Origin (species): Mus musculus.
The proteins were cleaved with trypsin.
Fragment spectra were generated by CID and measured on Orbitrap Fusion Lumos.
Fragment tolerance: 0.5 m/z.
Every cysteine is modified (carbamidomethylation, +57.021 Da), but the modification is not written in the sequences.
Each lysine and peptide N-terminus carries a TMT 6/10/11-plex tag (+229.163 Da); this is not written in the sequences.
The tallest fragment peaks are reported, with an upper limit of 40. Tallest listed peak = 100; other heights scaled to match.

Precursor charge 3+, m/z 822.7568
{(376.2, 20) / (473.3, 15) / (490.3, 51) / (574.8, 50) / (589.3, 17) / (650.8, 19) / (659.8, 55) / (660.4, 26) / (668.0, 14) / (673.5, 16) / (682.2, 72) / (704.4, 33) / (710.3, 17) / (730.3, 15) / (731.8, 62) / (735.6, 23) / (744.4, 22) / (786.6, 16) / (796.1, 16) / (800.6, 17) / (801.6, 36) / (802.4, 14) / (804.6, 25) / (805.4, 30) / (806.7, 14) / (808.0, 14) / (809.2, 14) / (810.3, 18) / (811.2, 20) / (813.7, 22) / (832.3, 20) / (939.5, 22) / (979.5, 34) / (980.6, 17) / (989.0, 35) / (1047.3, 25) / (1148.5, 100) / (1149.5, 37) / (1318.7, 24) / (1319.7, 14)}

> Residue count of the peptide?
17 residues long.

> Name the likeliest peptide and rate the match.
{"DAM[Oxidation]LENQTPELFQDVNK": "99%"}

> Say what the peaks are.
b8 = 1148.5 | y9^2 = 659.8 | y2 = 490.3 | b8^2 = 574.8 | b8+i = 1149.5 | b15^2 = 989.0 | y6 = 979.5 | y4 = 704.4 | b5 = 805.4 | b7 = 1047.3 | y9 = 1318.7 | b11-H2O^2 = 735.6 | b14^2 = 939.5 | b11^2 = 744.4 | y5 = 832.3 | y1 = 376.2 | y9-H2O^2 = 650.8 | y6+i = 980.6 | y10^2 = 710.3 | y3 = 589.3 | y2-NH3 = 473.3 | y9+i = 1319.7

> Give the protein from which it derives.
Fatty acid synthase (Fasn, P19096), residues 1970 to 1986.